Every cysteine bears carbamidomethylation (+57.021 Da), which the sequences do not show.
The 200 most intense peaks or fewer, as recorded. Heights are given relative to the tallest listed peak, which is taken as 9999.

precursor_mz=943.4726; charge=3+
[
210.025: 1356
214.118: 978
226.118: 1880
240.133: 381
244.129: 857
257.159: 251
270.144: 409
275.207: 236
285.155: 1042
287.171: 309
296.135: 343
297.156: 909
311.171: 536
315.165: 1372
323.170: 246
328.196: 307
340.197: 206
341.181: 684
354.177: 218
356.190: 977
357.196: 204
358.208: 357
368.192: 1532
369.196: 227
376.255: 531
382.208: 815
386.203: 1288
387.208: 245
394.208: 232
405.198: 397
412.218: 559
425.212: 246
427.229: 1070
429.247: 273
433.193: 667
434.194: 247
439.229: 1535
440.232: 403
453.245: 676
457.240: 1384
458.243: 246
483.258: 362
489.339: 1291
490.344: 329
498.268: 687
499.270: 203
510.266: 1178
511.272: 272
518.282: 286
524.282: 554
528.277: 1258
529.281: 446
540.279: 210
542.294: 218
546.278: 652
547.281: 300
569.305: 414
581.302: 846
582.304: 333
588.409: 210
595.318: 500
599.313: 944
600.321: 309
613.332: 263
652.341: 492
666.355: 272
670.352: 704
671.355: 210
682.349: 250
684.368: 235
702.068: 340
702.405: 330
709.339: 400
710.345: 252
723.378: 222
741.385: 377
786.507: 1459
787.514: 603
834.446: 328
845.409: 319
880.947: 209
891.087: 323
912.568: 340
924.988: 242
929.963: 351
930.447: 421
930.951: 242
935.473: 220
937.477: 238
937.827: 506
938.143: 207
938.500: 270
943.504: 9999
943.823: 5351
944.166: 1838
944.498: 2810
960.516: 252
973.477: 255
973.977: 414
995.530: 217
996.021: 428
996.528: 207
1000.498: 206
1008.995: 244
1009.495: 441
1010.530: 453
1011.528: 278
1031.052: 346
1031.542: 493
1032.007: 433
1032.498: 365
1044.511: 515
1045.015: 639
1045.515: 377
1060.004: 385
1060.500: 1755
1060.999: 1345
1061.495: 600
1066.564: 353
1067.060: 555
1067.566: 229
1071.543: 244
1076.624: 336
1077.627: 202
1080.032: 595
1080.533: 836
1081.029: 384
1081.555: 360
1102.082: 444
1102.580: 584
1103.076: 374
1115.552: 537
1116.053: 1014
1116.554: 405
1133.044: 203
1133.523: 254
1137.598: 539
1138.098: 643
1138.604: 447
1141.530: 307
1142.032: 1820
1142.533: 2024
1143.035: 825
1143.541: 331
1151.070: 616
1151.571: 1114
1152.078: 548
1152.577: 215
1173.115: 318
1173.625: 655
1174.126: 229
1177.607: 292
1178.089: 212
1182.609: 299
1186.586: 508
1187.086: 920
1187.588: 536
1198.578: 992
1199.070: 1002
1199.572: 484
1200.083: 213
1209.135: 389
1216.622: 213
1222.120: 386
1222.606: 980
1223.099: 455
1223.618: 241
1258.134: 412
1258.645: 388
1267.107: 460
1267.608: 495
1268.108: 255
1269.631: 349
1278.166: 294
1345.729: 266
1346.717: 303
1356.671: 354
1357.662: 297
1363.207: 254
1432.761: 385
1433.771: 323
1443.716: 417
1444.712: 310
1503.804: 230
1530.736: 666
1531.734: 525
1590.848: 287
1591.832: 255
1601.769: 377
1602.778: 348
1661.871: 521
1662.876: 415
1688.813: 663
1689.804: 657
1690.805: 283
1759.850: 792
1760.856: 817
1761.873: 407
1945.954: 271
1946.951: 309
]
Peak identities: 214.12 (internal AAA), 226.12 (b3-H2O), 244.13 (b3), 275.21 (y2), 285.16 (internal AAAA), 287.17 (a4), 297.16 (b4-H2O), 315.17 (b4), 358.21 (a5), 368.19 (b5-H2O), 369.20 (b5-H2O 13C), 376.26 (y3), 386.20 (b5), 387.21 (b5 13C), 429.25 (a6), 439.23 (b6-H2O), 440.23 (b6-H2O 13C), 457.24 (b6), 458.24 (b6 13C), 489.34 (y4), 490.34 (y4 13C), 510.27 (b7-H2O), 511.27 (b7-H2O 13C), 528.28 (b7), 529.28 (b7 13C), 581.30 (b8-H2O), 582.30 (b8-H2O 13C), 588.41 (y5), 599.31 (b8), 600.32 (b8 13C), 652.34 (b9-H2O), 670.35 (b9), 671.36 (b9 13C), 723.38 (b10-H2O), 741.39 (b10), 786.51 (y7), 787.51 (y7 13C), 929.96 (y19^2), 937.48 (parent-H2O^3), 937.83 (parent-H2O^3 13C), 973.48 (y20^2), 973.98 (y20^2 13C), 995.53 (y22-H3PO4^2), 996.02 (y22-H3PO4^2 13C), 996.53 (y22-H3PO4^2 13C2), 1009.00 (y21^2), 1009.50 (y21^2 13C), 1010.53 (y9), 1011.53 (y9 13C), 1031.05 (y23-H3PO4^2), 1031.54 (y23-H3PO4^2 13C), 1044.51 (y22^2), 1045.02 (y22^2 13C), 1045.52 (y22^2 13C2), 1066.56 (y24-H3PO4^2), 1067.06 (y24-H3PO4^2 13C), 1067.57 (y24-H3PO4^2 13C2), 1080.03 (y23^2), 1080.53 (y23^2 13C), 1081.03 (y23^2 13C2), 1081.56 (y10), 1102.08 (y25-H3PO4^2), 1102.58 (y25-H3PO4^2 13C), 1103.08 (y25-H3PO4^2 13C2), 1115.55 (y24^2), 1116.05 (y24^2 13C), 1116.55 (y24^2 13C2), 1137.60 (y26-H3PO4^2), 1138.10 (y26-H3PO4^2 13C), 1138.60 (y26-H3PO4^2 13C2), 1151.07 (y25^2), 1151.57 (y25^2 13C), 1152.08 (y25^2 13C2), 1152.58 (y25^2 13C3), 1173.12 (y27-H3PO4^2), 1173.63 (y27-H3PO4^2 13C), 1174.13 (y27-H3PO4^2 13C2), 1182.61 (y11), 1186.59 (y26^2), 1187.09 (y26^2 13C), 1187.59 (y26^2 13C2), 1269.63 (y12), 1345.73 (y14-H3PO4), 1346.72 (y14-H3PO4 13C), 1356.67 (y13), 1357.66 (y13 13C), 1432.76 (y15-H3PO4), 1433.77 (y15-H3PO4 13C), 1443.72 (y14), 1444.71 (y14 13C), 1503.80 (y16-H3PO4), 1530.74 (y15), 1531.73 (y15 13C), 1601.77 (y16), 1602.78 (y16 13C), 1661.87 (y18-H3PO4), 1662.88 (y18-H3PO4 13C), 1688.81 (y17), 1689.80 (y17 13C), 1690.81 (y17 13C2), 1759.85 (y18), 1760.86 (y18 13C), 1761.87 (y18 13C2), 1945.95 (y20), 1946.95 (y20 13C)
Top hit: ATAAAAAAAAAASVASASSSSTAGS[Phospho]PTVLTKK
Assignment confidence: 99%
Also possible: none
Modified residues: phosphorylation on S25
Molecular formula: C114H199N34O47P
Calculated mass: 2827.3964 Da
Mass error: -0.2 ppm
Matched intensity: 48%
Organism: Mus musculus
Precursor neutral mass: 2827.396 Da
Order not fixed by the main ion series: A1-A3, G24-S25, P26-T27

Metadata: The biological source of the sample is Mus musculus. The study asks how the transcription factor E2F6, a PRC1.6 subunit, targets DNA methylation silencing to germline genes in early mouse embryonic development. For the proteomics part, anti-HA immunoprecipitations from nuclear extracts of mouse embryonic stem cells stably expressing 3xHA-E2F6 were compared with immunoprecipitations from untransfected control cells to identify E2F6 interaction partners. Experimental condition: strain: E14TG2a embryonic stem cells; material: nuclear extract; genotype: 3xHA-E2F6 expressing; treatment: anti-HA immunoprecipitation. Source instrument: Q Exactive Plus.